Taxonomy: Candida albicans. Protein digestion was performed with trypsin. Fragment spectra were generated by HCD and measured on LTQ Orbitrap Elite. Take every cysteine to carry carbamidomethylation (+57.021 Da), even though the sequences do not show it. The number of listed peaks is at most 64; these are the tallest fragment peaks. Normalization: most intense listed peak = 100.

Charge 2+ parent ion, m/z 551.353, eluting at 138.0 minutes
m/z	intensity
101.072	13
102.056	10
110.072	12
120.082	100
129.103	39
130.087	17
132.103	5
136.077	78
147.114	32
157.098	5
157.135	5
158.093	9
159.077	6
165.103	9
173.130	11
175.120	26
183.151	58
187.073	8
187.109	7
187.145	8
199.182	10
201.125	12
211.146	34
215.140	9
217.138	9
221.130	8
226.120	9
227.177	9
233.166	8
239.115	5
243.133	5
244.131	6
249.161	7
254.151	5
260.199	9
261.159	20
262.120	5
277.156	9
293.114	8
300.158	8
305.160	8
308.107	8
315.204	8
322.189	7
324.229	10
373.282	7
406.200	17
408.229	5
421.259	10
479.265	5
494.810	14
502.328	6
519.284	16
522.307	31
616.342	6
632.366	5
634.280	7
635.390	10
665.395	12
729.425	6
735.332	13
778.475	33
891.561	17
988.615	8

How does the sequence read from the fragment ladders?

For precursor m/z 551.353 and charge 2+: neutral mass 1100.691 Da.

y ions read from the C-terminal end; the starting point is water plus a proton (19.018):
y1 147.114: +128.096 = K
y2 260.199: +113.085 = L/I
y3 373.282: +113.083 = L/I
y4 502.328: +129.046 = E
y5 665.395: +163.067 = Y
y6 778.475: +113.080 = L/I
y7 891.561: +113.086 = L/I
y8 988.615: +97.054 = P
Taking the last y ion from MH+ leaves 113.08 = L/I

b ladder as read from the N-terminus, with a proton (1.007) as the base:
b2 211.146: +210.139 = a gap, perhaps L/I + P
b3 324.229: +113.083 = L/I
b(n) 729.425: +405.196 = an unread stretch
Step from the final b ion to the whole peptide (MH+ - H2O): 354.26 = an unread stretch

Sequence matched: IPILYELIK (theoretical mass 1100.685 Da). Caveat: nothing in these steps tells L from I.

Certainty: confident, 99%
Fragment ions:
y1: 147.114
y2: 260.199
y3: 373.282
y4: 502.328
y5: 665.395
y6: 778.475
y7: 891.561
y8: 988.615
y8++: 494.810
b2: 211.146
b3: 324.229
b6: 729.425
y1-H2O: 129.103
y1-NH3: 130.087
a2: 183.151
int(LYE): 406.200
int(ILYE): 519.284
int(PILYE): 616.342
immonium E: 102.056
immonium Y: 136.077